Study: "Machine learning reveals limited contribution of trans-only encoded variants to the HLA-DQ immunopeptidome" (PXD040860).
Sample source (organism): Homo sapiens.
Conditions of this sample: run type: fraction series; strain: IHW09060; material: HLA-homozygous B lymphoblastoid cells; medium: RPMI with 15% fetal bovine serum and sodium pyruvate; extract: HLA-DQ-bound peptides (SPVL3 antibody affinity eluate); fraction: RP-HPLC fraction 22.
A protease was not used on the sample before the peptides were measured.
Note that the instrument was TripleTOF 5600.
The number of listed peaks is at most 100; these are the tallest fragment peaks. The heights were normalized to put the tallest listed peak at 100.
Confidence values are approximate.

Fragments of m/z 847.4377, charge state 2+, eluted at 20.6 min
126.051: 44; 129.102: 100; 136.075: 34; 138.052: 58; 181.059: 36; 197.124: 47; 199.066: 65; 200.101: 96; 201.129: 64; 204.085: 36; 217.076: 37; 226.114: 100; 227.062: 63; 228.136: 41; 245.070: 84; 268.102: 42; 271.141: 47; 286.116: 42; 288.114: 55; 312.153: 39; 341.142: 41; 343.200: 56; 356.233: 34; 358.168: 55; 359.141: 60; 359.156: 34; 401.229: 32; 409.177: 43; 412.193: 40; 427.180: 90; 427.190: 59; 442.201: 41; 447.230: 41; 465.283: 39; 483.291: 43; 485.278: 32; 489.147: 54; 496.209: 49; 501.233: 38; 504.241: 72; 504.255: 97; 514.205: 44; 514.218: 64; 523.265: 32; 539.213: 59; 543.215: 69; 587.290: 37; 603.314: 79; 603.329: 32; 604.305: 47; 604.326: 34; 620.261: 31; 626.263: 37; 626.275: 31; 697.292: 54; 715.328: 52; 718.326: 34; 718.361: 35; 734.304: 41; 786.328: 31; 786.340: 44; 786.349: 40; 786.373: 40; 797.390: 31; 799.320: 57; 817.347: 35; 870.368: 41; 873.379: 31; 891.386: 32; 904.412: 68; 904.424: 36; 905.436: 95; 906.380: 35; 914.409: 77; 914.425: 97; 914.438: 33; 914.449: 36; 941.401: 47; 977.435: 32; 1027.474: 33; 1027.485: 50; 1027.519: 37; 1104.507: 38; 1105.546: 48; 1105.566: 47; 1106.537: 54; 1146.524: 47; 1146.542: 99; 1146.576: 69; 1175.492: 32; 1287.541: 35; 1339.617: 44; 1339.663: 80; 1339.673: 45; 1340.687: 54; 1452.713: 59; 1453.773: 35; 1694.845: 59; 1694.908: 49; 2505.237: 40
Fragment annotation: y1-H2O = 129.102, b2-NH3 = 226.114, b3 = 356.233, y4 = 447.230, y5 = 504.241, b10-NH3++ = 587.290, y6 = 603.314, y6 isotope = 604.326, y7 = 718.326, y8 = 904.412, y10 = 1104.507
Rank 1: KNISFTVWDVGGQDK
Certainty: high
PTMs: none
Elemental formula: C76H116N20O24
Error: +8.1 ppm
Bonds covered: 7 of 14
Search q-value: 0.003